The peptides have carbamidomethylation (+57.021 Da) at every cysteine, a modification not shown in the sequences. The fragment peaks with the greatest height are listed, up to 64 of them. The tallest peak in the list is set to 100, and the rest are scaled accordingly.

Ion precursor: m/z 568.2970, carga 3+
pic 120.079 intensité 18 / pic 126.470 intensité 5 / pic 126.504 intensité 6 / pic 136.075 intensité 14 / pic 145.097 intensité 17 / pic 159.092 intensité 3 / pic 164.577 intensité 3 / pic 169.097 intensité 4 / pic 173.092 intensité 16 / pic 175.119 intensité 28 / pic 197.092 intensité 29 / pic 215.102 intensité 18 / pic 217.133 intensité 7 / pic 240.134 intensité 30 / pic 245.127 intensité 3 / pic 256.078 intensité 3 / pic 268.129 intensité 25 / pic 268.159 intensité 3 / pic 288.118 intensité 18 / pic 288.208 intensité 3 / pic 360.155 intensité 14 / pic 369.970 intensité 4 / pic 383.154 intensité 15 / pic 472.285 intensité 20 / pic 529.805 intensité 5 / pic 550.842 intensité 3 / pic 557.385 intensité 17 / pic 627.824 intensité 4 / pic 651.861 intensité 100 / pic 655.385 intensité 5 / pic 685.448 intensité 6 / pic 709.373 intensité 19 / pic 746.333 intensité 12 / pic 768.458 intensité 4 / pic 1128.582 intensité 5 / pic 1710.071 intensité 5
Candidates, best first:
#1 [+42.0106]-ATADPFDSALDLLRR	99%
Chemical formula: C74H119N21O25; Calculated mass: 1701.8686 Da; Precursor mass error: +0.3 ppm; Bond coverage: 7 of 14; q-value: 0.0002; From protein: F-actin-capping protein subunit beta (SMACR_05175, A0A8S8ZTX3); Residues: 2-16; Taxon: Sordaria macrospora; Observed mass: 1701.869 Da
Fragment ions:
- 175.119: y1
- 557.385: y4
- 472.285: y8²⁺
- 529.805: y9²⁺
- 651.861: y11²⁺
- 709.373: y12²⁺
- 215.102: b2
- 655.385: y5-NH3
- 197.092: b2-H2O
- 268.129: b3-H2O
- 383.154: b4-H2O
- 145.097: internal-TA-CO
- 173.092: internal-TA
- 217.133: internal-PF-CO
- 245.127: internal-PF
- 288.118: internal-TAD
- 360.155: internal-DPF
- 120.079: F immonium

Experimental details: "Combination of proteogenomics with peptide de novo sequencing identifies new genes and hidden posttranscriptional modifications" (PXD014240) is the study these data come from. The origin of the sample is Sordaria macrospora. The sample: strain: R19027 (wild type); genotype: wild type; genome: PRJNA391581; material: mycelium; time: 7 days; medium: BMM liquid medium; method: trypsin digestion, pH 8. Enzyme: trypsin.